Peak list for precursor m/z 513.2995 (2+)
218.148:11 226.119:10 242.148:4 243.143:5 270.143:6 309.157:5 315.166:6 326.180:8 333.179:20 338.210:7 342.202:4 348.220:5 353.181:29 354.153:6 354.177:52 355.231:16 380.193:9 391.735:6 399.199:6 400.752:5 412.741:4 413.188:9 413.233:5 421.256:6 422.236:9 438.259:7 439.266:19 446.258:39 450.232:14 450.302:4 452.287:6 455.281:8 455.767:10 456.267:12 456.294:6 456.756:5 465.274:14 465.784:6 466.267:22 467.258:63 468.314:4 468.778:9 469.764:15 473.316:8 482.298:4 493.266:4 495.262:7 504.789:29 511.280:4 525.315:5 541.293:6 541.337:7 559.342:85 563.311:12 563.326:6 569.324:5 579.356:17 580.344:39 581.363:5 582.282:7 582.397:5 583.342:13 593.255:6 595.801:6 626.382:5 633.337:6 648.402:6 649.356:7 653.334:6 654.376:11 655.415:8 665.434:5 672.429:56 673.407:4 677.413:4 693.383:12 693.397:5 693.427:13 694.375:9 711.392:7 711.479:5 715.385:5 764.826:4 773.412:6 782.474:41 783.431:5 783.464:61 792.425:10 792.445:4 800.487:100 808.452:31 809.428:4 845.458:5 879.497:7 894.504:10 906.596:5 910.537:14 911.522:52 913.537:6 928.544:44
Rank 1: PQQLLLDAK
Certainty: high, 99%
Modifications: none
Chemical formula: C46H80N12O14
Theoretical neutral mass: 1024.5917 Da
Precursor error: -7.1 ppm
Explained intensity: 65%
Bond coverage: 8 of 8
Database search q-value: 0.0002
Protein match: Unconventional myosin-Vb (MYO5B, Q9ULV0)
Protein positions: 1807-1815
Protein's organism: Homo sapiens
Measured neutral mass: 1024.584 Da
Specificity: one end was not made by the enzyme
Order taken from the database: none
Peaks accounted for: 218.148 y(2), 333.179 y(3), 446.258 y(4), 559.342 y(5), 672.429 y(6), 800.487 y(7), 400.752 y(7)++, 928.544 y(8), 226.119 b(2), 354.177 b(3), 467.258 b(4), 580.344 b(5), 693.427 b(6), 808.452 b(7), 879.497 b(8), 315.166 y(3)-H2O, 541.337 y(5)-H2O, 782.474 y(7)-H2O, 783.464 y(7)-NH3, 391.735 y(7)-H2O++, 910.537 y(8)-H2O, 911.522 y(8)-NH3, 455.767 y(8)-H2O++, 456.267 y(8)-NH3++, 450.232 b(4)-NH3, 563.326 b(5)-NH3, 326.180 a(3), 439.266 a(4), 665.434 a(6), 504.789 parent-NH3++, 242.148 int QL, 342.202 int LLD, 355.231 int QLL, 468.314 int QLLL

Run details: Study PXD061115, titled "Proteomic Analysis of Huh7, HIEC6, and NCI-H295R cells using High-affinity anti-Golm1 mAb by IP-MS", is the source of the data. The origin of the sample is Homo sapiens. Sample details: strain: NCI-H295R; treatment: control IgG pull-down; extract: immunoprecipitation. Enzymatic digestion was performed using trypsin. MS used: Bruker Daltonics timsTOF series.